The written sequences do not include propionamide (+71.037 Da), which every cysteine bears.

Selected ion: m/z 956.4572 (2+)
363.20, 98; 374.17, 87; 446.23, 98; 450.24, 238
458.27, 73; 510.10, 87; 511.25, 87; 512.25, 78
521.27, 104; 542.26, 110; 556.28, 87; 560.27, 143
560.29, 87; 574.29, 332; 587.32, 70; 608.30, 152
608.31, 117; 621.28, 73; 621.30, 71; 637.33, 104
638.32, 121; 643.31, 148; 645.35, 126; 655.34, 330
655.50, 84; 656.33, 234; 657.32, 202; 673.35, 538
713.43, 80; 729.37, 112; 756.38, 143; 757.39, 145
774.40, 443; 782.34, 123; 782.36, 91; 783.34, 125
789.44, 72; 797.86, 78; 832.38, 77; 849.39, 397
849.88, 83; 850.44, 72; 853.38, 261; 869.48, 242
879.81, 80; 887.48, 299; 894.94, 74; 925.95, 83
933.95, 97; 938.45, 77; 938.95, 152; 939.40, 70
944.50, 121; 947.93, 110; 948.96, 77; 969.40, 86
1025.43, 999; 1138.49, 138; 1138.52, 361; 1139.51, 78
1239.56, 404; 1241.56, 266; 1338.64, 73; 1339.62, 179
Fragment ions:
363.20: y3 +TSR
450.24: y4 +S
521.27: y5 +A
608.30: y6 +S
782.34: y7 +C
853.38: y8 +A
1025.43: y10 +GD
1138.52: y11 +L
1239.56: y12 +T
1338.64: y13 +V
849.39: y17²⁺
446.23: b5
574.29: b6 +Q
673.35: b7 +V
774.40: b8 +T
887.48: b9 +L
944.50: b10 +G
556.28: b6-H2O
655.34: b7-H2O
656.33: b7-NH3
756.38: b8-H2O
757.39: b8-NH3
869.48: b9-H2O
947.93: p-NH3²⁺
Candidate sequences: {"LTSSGQVTLGDACSASTSR": 0.99}
Elemental formula: C75H130N24O32S
Mass error: -0.3 ppm
Matched intensity: 61%
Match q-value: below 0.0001
Protein match: Kinesin-like protein KIF21A (KIF21A, Q7Z4S6)
Location: 1425-1443
Protein's organism: Homo sapiens
Measured neutral mass: 1910.900 Da
Peptide ends: one end was not made by the enzyme

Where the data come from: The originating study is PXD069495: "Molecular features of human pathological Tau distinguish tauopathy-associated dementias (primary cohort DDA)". The sample was sourced from Homo sapiens. The sample: material: cerebral cortex; clinical group: chronic traumatic encephalopathy; extract: sarkosyl-insoluble fraction. Proteins were cut into peptides with trypsin. Instrument: timsTOF Pro.